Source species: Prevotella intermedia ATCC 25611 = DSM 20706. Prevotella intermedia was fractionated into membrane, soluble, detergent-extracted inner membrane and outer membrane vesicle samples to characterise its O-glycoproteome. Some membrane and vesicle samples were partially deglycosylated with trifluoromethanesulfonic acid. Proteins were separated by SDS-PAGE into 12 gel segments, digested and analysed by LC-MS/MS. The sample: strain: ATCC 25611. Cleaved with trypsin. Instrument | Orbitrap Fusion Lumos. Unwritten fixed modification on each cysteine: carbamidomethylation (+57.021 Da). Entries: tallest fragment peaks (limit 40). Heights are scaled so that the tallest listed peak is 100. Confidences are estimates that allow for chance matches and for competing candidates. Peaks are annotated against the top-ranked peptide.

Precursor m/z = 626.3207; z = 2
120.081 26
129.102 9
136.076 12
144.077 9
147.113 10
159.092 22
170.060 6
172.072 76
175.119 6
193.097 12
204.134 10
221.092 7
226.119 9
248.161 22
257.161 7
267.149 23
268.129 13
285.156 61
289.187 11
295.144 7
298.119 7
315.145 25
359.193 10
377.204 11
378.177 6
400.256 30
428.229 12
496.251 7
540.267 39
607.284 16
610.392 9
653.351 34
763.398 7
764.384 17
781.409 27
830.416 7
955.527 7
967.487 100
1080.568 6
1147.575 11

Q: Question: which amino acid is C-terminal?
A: K, that is, lysine.

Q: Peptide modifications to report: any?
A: None to report.

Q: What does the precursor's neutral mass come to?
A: Mass (neutral) 1250.627 Da, computed as (m/z − 1.00728) × 2.

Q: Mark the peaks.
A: y1-H2O = 129.102; Imm-Y = 136.076; a2 = 144.077; y1 = 147.113; Imm-W = 159.092; b2 = 172.072; y2 = 248.161; a3 = 257.161; b3-H2O = 267.149; b3-NH3 = 268.129; b3 = 285.156; int WQ = 315.145; y3-H2O = 359.193; y3 = 377.204; int IWQ = 428.229; y4 = 540.267; y5 = 653.351; y6-H2O = 763.398; y6-NH3 = 764.384; y6 = 781.409; y7 = 967.487; y8 = 1080.568

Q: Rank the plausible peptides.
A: {"NGIWQIYETK": "99%"}

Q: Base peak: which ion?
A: The peak at m/z 967.487 is assigned to y7, which represents the last 7 residues (WQIYETK), charge 1+.